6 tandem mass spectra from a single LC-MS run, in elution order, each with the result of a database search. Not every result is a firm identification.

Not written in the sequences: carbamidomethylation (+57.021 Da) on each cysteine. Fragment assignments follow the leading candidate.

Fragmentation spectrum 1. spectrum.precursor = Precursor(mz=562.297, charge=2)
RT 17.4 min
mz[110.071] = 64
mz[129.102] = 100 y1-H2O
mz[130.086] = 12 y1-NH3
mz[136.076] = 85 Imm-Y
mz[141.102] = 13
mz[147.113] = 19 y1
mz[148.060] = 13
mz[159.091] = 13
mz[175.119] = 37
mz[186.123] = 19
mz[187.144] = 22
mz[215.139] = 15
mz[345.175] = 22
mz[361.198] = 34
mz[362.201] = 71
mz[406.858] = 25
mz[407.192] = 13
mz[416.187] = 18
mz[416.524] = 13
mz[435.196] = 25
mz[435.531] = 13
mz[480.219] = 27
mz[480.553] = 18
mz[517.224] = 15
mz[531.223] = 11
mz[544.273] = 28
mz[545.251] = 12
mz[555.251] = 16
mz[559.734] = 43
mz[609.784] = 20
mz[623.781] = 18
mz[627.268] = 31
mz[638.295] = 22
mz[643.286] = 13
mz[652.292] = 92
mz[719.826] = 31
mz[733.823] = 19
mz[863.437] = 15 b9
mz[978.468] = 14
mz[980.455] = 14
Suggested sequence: RLAGTYSGGNK (prob. 0.60) or something unlisted (prob. 0.40)
Neutral mass: 1122.579 Da

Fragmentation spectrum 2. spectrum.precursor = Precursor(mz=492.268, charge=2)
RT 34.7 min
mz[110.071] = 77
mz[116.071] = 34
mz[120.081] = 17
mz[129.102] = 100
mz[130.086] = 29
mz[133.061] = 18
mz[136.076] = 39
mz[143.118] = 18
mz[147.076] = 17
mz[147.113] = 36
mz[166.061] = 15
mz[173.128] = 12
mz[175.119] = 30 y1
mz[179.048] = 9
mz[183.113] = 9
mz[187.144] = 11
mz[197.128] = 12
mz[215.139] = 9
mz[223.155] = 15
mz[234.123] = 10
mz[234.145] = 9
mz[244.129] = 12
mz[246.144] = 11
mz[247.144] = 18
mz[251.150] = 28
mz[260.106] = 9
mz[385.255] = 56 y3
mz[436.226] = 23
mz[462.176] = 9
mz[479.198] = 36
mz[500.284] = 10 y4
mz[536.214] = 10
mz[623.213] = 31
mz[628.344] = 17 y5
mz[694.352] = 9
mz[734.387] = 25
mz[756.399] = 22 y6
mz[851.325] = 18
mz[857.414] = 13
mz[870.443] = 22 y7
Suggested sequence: INQQDPLR (prob. 0.99)
PTMs: none
Neutral mass: 982.521 Da

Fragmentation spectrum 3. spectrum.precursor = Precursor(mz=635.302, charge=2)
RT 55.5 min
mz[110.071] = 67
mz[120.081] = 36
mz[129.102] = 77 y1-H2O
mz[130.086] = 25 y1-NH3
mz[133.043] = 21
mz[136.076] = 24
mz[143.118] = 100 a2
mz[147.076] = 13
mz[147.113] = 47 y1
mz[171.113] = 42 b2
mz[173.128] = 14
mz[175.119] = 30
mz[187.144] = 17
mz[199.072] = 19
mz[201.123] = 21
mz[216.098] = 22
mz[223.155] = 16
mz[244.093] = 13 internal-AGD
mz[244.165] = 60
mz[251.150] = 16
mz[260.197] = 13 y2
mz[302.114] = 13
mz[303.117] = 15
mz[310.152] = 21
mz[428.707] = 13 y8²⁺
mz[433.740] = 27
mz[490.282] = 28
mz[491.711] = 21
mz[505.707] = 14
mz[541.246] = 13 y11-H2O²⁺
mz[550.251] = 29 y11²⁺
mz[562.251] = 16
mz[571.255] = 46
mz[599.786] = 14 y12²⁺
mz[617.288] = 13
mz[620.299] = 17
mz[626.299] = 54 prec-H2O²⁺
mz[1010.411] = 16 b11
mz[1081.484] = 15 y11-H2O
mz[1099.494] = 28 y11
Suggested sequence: AVAGDASESALLK with a calcium ion in place of two protons (+37.947 Da); the site is not settled (prob. 0.40) or something unlisted (prob. 0.60)
Neutral mass: 1268.589 Da

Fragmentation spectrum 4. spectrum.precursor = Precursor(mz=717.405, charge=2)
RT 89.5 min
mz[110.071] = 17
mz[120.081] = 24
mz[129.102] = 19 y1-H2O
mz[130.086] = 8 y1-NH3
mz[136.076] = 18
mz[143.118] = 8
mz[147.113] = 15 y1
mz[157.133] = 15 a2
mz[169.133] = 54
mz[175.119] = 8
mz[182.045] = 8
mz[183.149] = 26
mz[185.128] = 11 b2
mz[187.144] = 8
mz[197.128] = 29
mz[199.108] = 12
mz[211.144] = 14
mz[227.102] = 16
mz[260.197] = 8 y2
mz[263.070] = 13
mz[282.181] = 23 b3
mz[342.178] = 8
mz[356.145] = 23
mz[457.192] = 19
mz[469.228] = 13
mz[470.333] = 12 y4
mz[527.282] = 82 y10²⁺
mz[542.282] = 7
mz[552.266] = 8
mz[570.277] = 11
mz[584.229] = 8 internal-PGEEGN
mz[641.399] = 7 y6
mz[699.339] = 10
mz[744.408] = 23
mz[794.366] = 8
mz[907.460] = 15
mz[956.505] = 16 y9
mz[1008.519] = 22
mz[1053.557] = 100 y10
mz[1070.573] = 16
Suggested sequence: ALPVPGEEGNPLLK (prob. 0.99)
PTMs: none
Neutral mass: 1432.795 Da

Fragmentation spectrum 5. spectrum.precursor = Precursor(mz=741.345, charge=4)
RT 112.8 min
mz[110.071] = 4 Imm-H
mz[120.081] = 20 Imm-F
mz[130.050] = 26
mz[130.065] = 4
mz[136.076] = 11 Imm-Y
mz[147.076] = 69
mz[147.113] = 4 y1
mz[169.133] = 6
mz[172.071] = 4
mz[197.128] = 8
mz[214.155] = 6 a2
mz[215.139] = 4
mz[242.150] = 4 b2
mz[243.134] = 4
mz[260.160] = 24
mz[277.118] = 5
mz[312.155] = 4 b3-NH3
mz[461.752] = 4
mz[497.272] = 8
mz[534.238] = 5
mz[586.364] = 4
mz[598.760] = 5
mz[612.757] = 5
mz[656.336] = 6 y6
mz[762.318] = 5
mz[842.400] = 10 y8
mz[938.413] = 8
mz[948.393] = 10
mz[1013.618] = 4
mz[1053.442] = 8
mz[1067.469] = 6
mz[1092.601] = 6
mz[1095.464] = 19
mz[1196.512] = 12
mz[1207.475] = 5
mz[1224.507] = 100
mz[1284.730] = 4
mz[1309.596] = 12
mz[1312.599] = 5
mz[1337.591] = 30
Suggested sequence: QLSEDDQGTYLCHAIFELGESEGHVK (prob. 0.60) or something unlisted (prob. 0.40)
Neutral mass: 2961.351 Da

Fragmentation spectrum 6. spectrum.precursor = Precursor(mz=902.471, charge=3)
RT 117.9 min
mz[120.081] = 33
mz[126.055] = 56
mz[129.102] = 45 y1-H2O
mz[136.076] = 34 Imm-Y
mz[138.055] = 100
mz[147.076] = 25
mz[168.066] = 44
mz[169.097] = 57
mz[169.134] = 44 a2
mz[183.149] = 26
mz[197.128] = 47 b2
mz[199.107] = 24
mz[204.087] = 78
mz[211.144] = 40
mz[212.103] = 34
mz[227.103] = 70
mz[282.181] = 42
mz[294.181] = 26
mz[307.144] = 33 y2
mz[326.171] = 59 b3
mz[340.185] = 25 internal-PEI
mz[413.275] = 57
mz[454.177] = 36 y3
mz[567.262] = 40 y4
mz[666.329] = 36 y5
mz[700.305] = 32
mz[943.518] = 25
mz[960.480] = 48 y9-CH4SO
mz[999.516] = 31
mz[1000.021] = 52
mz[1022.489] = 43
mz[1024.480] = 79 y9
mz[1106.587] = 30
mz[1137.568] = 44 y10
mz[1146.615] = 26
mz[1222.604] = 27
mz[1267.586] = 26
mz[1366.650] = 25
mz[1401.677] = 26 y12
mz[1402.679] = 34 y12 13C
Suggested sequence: VPEIN[Deamidated]GQNKPLITYLGDSVVLM[Oxidation]CK (prob. 0.40) or VPEINGQNKPLITYLGDSVVLM[Oxidation]CK picked at isotope +1 (prob. 0.35) or VPEINGQN[Deamidated]KPLITYLGDSVVLM[Oxidation]CK (prob. 0.05) or something unlisted (prob. 0.20)
Neutral mass: 2704.391 Da

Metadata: The sample derives from Bos taurus. Experimental condition: material: rod outer segment membranes. Peptides were generated by digestion with trypsin. Setup: Orbitrap Exploris 480, HCD.